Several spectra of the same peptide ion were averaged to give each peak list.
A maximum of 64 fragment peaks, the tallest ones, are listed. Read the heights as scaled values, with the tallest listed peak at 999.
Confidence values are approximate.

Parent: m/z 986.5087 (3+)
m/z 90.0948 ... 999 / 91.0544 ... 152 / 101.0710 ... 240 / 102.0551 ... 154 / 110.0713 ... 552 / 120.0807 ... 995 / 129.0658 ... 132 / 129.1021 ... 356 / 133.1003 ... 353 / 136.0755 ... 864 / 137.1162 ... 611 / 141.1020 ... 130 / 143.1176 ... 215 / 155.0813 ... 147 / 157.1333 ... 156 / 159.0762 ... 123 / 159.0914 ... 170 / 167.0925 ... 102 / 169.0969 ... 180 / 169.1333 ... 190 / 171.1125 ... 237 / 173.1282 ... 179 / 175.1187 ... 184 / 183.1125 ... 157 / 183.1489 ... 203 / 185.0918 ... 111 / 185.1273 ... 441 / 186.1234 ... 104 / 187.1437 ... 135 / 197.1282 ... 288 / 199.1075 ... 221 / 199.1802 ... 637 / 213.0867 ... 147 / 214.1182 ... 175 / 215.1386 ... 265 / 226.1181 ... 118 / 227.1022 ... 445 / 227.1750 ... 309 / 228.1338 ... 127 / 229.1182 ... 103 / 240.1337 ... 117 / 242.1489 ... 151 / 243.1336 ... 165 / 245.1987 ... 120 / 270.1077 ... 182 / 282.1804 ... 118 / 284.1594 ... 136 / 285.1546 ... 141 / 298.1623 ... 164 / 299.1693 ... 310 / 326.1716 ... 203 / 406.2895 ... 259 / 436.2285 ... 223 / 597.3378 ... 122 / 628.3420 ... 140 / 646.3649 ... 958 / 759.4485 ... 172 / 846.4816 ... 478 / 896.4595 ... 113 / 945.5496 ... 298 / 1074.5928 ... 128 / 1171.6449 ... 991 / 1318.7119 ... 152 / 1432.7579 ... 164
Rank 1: LIK(carb)YSDNGSTLSAVNFPEVSLPLHGGR(carb) - tentative, 55% / KLLEGELKDGYYLEPTILFGQNNM(ox)R - doubtful, 10%
Explained peaks (best match): 120.08 F immonium, 136.08 Y immonium, 199.18 a2+, 110.07 H immonium, 227.18 b2+, 102.06 E immonium

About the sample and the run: Organism: Escherichia coli. Fragmented by HCD.